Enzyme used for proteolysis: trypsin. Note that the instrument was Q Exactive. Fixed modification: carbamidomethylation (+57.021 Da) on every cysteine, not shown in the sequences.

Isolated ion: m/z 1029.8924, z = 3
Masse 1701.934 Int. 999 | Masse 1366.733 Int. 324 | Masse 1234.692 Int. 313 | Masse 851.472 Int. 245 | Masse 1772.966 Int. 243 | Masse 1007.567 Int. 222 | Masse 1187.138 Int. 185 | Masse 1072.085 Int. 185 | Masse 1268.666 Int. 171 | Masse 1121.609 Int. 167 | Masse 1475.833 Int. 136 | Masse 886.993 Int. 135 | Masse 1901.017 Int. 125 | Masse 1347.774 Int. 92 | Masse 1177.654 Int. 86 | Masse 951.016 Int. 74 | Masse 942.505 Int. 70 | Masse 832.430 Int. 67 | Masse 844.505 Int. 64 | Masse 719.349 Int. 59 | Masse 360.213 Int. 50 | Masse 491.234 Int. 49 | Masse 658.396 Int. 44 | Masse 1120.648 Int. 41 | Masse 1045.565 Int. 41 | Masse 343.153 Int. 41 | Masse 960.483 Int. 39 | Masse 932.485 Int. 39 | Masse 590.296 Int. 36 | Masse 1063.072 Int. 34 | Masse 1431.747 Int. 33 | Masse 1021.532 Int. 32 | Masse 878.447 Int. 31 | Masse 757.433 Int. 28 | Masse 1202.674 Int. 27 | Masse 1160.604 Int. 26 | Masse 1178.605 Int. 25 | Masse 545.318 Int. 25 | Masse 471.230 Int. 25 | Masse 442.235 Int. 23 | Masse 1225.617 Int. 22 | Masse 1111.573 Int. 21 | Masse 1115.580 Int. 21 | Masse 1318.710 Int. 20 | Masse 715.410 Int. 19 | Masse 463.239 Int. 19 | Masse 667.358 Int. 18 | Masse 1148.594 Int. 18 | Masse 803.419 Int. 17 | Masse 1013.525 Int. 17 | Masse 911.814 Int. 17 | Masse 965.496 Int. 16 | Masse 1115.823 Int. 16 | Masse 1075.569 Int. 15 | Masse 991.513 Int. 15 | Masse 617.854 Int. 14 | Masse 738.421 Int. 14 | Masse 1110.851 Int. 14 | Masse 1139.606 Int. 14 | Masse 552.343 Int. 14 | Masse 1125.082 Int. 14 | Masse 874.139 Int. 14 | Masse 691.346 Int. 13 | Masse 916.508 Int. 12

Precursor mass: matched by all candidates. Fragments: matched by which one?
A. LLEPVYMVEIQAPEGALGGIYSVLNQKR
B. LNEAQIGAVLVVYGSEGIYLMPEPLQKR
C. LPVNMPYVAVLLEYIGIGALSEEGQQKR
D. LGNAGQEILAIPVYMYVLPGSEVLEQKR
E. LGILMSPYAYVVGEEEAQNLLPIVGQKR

A fits best. Totals of matched b and y ions: 24 for A, 0 for B, 1 for C, 3 for D and 0 for E.

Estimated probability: 0.99
Annotated peaks:
491.234 internal-PVYM
545.318 y4
552.343 b5
617.854 y11++
658.396 y5
715.410 b6
719.349 internal-PVYMVE
738.421 y14++
844.505 y7
851.472 y16++
886.993 y17++
942.505 y18-NH3++
951.016 y18++
1007.567 y8
1063.072 y20-H2O++
1072.085 y20++
1120.648 y9
1121.609 y21++
1177.654 y10
1178.605 y22-NH3++
1187.138 y22++
1234.692 y11
1268.666 y23++
1347.774 y12
1366.733 y25++
1475.833 y14
1701.934 y16
1772.966 y17
1901.017 y18